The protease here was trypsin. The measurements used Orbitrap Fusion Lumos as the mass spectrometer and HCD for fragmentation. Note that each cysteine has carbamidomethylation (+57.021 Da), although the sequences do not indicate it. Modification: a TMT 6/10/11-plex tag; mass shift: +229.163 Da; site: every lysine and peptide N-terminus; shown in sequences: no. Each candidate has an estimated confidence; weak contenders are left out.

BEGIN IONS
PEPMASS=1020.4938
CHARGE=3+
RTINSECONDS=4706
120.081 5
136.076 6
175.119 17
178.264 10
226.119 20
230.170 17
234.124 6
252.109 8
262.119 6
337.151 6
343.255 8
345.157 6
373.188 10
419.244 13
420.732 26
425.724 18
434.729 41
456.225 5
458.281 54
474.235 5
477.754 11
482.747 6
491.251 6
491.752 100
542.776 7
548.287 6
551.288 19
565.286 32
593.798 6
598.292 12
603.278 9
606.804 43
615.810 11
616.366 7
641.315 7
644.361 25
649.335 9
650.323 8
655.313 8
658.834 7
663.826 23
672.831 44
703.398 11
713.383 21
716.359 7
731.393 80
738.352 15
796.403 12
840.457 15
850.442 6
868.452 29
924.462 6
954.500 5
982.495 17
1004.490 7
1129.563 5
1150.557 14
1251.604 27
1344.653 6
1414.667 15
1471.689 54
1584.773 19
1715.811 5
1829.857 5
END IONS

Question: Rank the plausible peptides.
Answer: LDWSHNFTNMLGYTEPQFTELMR
Estimated probability: 99%
Competing matches: none found

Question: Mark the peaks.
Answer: 491.75 (b6 2+), 731.39 (b4), 1471.69 (y12), 458.28 (b2), 672.83 (b9 2+), 606.80 (b8-H2O 2+), 434.73 (b5 2+), 565.29 (b7 2+), 868.45 (b5), 1251.60 (y10), 644.36 (b3), 663.83 (b9-H2O 2+), 713.38 (b4-H2O), 226.12 (int. PQ), 1584.77 (y13), 425.72 (b5-H2O 2+), 230.17 (intact tag), 982.50 (b6), 175.12 (y1), 840.46 (a5), 738.35 (b10 2+), 1414.67 (y11), 1150.56 (y9), 419.24 (y3), 796.40 (y6), 615.81 (b8 2+), 703.40 (a4), 373.19 (int. PQF), 649.34 (y5), 603.28 (int. PQFTE), 343.26 (b1), 252.11 (int. HN), 1004.49 (y8-NH3), 716.36 (int. PQFTEL), 616.37 (a3), 850.44 (b5-H2O), 482.75 (b6-H2O 2+), 234.12 (int. NF-CO), 262.12 (int. NF), 136.08 (Imm-Y), 924.46 (y7), 1344.65 (b9), 491.25 (int. FTEL), 548.29 (y4), 1715.81 (y14), 120.08 (Imm-F), 1129.56 (b7), 1829.86 (y15), 474.24 (int. PQFT), 954.50 (a6)